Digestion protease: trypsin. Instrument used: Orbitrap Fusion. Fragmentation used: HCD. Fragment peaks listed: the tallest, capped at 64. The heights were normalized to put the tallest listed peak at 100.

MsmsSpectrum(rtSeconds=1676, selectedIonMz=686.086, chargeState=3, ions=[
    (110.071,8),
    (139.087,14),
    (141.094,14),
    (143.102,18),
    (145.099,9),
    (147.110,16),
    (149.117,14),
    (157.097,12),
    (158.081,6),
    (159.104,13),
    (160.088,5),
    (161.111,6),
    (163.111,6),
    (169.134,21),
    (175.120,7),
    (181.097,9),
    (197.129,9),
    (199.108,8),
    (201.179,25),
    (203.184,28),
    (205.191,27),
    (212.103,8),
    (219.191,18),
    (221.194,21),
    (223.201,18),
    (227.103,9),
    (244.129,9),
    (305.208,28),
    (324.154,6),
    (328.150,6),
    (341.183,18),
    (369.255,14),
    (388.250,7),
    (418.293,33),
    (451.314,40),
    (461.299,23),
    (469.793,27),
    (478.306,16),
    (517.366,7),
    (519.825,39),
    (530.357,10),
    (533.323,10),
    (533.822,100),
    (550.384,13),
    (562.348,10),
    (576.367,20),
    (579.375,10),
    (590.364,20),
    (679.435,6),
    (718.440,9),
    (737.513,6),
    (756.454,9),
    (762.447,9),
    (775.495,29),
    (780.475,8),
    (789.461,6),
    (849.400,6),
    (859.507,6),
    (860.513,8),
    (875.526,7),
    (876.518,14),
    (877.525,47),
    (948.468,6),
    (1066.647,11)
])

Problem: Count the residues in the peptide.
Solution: Length: 10 residues.

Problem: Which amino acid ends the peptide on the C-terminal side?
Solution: Lysine, written K.

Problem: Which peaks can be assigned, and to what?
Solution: {"y1": 451.314, "y2": 550.384, "y3": 679.435, "y4": 780.475, "y5": 877.525, "b1": 737.513, "b1++": 369.255, "b3++": 469.793, "b4": 1066.647, "b4++": 533.822, "b5++": 590.364, "y4-H2O": 762.447, "y5-H2O": 859.507, "y5-NH3": 860.513, "int PTE": 328.150}

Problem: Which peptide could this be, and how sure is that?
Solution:
1. (+304.21)-K(+304.21)SNQIPTEVK(+304.21) (prob. 99%)

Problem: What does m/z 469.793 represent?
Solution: It is b3++ at m/z 469.793: the first 3 residues (KSN), charge 2+.

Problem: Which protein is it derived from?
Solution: FUN14 domain-containing protein 2 (FUNDC2, Q864V5), residues 150 to 159.